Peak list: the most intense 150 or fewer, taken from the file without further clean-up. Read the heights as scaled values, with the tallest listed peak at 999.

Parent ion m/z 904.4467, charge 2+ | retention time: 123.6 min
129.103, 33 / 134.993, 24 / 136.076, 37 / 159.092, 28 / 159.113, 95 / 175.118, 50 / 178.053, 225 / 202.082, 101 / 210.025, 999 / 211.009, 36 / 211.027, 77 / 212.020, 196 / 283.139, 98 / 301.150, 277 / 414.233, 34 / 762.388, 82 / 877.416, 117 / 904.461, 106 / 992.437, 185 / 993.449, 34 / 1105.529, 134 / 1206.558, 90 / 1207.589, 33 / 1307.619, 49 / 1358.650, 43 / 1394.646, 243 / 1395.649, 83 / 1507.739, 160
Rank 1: NSVISTTLN[+0.9840]DLSNWSR
Match confidence: 99%
Molecular formula: C76H122N22O29 | Calculated mass: 1806.8748 Da | Precursor error: +2.2 ppm | Cleavages seen: 10 of 15 | Protein: NAD(P)H-quinone oxidoreductase subunit K, chloroplastic (ndhK, P56756) | Organism: Arabidopsis thaliana | Neutral mass: 1806.879 Da
Annotation:
m/z 159.092: imm. W
m/z 175.118: y1
m/z 202.082: b2
m/z 283.139: b3-H2O
m/z 301.150: b3
m/z 414.233: b4
m/z 762.388: y6
m/z 877.416: y7
m/z 992.437: y8
m/z 993.449: y8 isotope
m/z 1105.529: y9
m/z 1206.558: y10
m/z 1307.619: y11
m/z 1394.646: y12
m/z 1395.649: y12 isotope
m/z 1507.739: y13

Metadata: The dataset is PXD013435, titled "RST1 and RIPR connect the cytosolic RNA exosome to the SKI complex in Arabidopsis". Sample source (organism): Arabidopsis thaliana. Experimental condition: strain: Col-0; material: flower buds. Digestion: trypsin. The mass spectrometer was Q Exactive.